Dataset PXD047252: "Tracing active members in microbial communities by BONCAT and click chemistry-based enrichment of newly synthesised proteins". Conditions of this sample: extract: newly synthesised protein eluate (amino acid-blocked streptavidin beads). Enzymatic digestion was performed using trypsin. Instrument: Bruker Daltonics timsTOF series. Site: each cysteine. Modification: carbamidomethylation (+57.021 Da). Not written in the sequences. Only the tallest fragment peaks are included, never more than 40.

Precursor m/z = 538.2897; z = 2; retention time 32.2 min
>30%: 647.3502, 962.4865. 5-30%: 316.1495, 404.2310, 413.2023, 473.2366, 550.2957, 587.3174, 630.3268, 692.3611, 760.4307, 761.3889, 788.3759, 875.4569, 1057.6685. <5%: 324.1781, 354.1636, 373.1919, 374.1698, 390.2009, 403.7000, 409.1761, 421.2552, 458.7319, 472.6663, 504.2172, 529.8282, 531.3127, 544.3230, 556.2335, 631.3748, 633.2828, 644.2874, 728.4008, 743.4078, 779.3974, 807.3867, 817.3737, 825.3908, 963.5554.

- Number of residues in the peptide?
  9 residues.

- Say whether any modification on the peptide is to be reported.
  No, there is none to report.

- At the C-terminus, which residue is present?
  The residue is arginine (R).

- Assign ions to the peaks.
  421.2552 y3 +FVR, 550.2957 y4 +E, 647.3502 y5 +P, 324.1781 y5^2+, 760.4307 y6 +I, 875.4569 y7 +D, 962.4865 y8 +S, 316.1495 b3 +ISD, 404.2310 y3-NH3, 630.3268 y5-NH3, 743.4078 y6-NH3, 473.2366 y8-NH3^2+, 374.1698 PEF internal, 413.2023 SDIP internal

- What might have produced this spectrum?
  ISDIPEFVR, probability 99%

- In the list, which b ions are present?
  b3.